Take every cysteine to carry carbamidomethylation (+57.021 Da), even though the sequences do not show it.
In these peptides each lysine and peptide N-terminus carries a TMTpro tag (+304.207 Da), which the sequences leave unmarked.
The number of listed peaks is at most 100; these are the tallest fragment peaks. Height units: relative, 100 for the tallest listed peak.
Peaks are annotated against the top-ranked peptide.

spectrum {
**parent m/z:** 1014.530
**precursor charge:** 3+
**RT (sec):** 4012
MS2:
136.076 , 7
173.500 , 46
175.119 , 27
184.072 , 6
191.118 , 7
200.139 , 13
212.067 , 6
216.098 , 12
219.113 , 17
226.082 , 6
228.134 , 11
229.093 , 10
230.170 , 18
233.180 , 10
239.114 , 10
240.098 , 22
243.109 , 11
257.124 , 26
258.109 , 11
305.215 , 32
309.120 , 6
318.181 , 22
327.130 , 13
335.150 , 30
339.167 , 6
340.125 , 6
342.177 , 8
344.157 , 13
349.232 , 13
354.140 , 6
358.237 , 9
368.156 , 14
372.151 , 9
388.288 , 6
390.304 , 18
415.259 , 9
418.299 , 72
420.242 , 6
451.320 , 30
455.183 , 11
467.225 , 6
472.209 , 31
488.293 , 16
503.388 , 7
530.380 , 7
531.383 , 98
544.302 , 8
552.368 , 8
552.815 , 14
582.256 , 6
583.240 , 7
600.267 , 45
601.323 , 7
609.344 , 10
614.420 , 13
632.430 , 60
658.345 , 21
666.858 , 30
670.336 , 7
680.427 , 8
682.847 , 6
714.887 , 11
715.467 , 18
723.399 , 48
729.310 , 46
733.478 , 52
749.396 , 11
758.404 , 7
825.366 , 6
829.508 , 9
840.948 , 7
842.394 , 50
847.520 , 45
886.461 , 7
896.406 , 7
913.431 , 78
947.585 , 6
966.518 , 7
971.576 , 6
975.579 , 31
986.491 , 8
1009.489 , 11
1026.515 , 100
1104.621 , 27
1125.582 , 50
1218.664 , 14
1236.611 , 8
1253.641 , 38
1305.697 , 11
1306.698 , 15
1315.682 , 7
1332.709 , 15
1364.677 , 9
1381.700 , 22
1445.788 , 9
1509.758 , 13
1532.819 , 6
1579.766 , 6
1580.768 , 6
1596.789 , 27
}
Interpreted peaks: 175.119: y1 +R, 335.150: y2 +C, 472.209: y3 +H, 600.267: y4 +Q, 729.310: y5 +E, 842.394: y6 +L, 913.431: y7 +A, 1026.515: y8 +L, 1125.582: y9 +V, 1253.641: y10 +Q, 1381.700: y11 +Q, 1509.758: y12 +Q, 1596.789: y13 +S, 418.299: b1 +L, 531.383: b2 +I, 632.430: b3 +T, 733.478: b4 +T, 847.520: b5 +N, 975.579: b6 +Q, 1104.621: b7 +E, 1218.664: b8 +N, 1332.709: b9 +N, 1445.788: b10 +L, 1532.819: b11 +S, 455.183: y3-NH3, 582.256: y4-H2O, 583.240: y4-NH3, 825.366: y6-NH3, 896.406: y7-NH3, 1009.489: y8-NH3, 1236.611: y10-NH3, 1364.677: y11-NH3, 682.847: y11-NH3(2+), 1579.766: y13-NH3, 614.420: b3-H2O, 715.467: b4-H2O, 829.508: b5-H2O, 1315.682: b9-NH3, 390.304: a1, 503.388: a2, 947.585: a6, 200.139: int(NL-CO), 216.098: int(TN), 228.134: int(NL), 229.093: int(NN), 240.098: int(QE-H2O), 243.109: int(NQ), 257.124: int(QQ), 258.109: int(QE), 342.177: int(NNL), 344.157: int(TNQ), 354.140: int(NQE-H2O), 372.151: int(NQE), 305.215: intact tag, 1580.768: y13-NH3 M+1
Best hit: LITTNQENNLSQQQVLALEQHCR
Assignment confidence: very high, 99%
Calculated mass: 3040.5685 Da; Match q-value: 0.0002; Taxon: Rattus norvegicus; Neutral mass: 3040.568 Da; Order not fixed by the main ion series: none

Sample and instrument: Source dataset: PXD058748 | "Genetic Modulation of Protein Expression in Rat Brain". Species: Rattus norvegicus. The sample: material: whole brain. Peptides were produced with trypsin as the protease. Acquired on Orbitrap Fusion with HCD.